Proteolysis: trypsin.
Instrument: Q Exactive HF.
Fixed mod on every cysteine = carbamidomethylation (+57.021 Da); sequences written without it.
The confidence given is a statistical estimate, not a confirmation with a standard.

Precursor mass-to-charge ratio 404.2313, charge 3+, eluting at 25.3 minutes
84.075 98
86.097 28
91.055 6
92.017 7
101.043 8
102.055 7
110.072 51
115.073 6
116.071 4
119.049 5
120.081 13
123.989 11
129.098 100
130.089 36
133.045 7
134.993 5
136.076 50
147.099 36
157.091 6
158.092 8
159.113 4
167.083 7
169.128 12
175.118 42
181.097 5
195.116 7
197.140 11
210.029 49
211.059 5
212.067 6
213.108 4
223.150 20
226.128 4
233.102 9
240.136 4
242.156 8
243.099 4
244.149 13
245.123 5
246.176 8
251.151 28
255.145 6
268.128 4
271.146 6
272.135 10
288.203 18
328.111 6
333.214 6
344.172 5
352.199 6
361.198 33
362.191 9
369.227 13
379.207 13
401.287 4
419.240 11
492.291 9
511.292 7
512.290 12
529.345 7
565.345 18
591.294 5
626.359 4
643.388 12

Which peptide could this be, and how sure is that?
  HLQLKEESVK (0.99)

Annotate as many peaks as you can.
- Imm-L/I, 86.097
- Imm-E, 102.055
- Imm-H, 110.072
- y1-17, 130.089
- b2, 251.151
- y3, 333.214
- b3-18, 361.198
- b3, 379.207
- b4, 492.291
- y5, 591.294

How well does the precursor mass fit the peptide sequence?
Using the theoretical m/z of 404.2312, one obtains an error of +0.3 ppm.